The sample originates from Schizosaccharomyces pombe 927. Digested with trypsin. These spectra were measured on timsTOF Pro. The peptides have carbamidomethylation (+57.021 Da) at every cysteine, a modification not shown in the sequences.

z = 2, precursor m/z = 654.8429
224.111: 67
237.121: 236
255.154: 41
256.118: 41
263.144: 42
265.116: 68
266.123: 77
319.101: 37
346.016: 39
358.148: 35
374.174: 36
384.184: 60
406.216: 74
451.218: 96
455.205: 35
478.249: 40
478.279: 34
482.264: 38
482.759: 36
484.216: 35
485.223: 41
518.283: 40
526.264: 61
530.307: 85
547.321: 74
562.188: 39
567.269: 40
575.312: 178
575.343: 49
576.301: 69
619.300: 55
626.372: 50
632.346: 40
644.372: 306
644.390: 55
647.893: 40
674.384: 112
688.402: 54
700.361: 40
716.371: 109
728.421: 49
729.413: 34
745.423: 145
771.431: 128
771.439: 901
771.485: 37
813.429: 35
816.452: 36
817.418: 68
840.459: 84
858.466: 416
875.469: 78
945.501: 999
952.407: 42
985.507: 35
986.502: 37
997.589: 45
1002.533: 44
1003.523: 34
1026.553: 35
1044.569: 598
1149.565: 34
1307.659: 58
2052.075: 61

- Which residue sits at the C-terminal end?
  Arginine, written R.

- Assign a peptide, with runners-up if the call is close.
  TYVSSPVGITER
Certainty: 99%

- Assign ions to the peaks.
  * 945.501 = y9
* 771.439 = y7
* 1044.569 = y10
* 858.466 = y8
* 237.121 = a2
* 575.312 = y5
* 674.384 = y6
* 451.218 = b4
* 840.459 = y8-H2O
* 265.116 = b2
* 1026.553 = y10-H2O
Likely also present: ASM(+15.99)QETPWTIK/2 at m/z 654.32, with y4 547.321, y5 644.372, y6 745.423, y9 1149.565